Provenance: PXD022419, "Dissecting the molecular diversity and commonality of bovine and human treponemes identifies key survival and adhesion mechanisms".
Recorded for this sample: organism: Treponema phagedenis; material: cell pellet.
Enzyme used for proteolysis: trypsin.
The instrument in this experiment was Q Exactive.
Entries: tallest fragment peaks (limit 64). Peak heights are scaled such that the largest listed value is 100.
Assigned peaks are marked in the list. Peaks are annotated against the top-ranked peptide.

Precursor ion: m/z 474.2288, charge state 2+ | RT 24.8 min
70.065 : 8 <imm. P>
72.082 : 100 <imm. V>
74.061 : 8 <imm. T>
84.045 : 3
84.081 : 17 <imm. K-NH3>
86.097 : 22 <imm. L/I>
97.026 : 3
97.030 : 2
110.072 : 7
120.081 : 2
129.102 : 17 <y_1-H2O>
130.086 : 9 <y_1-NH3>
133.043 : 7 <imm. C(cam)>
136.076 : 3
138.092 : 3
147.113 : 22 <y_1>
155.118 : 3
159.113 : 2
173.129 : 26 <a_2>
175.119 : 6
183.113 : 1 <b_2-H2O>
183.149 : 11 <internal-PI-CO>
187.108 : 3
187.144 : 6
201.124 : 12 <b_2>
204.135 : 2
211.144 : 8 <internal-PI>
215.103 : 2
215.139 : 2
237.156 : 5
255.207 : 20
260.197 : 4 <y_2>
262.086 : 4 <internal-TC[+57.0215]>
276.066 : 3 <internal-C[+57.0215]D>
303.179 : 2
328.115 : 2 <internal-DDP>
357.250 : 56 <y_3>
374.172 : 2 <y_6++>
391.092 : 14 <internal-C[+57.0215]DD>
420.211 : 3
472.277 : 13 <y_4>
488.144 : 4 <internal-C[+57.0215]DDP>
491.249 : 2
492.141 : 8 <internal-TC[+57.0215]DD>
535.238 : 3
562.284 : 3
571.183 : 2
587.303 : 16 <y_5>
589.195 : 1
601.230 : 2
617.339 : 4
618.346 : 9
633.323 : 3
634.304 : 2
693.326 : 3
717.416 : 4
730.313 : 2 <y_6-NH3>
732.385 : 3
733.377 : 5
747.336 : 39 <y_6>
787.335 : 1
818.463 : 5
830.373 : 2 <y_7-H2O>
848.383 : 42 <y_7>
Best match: VTC[+57.0215]DDPIK
Estimated confidence: 0.99
PTMs: carbamidomethylation on C3 | Elemental formula: C39H66N10O15S | Calculated mass: 946.4430 Da | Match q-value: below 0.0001 | Protein: Aminopeptidase (FUT82_05880, A0A0B7GV72) | Position in protein: 177-184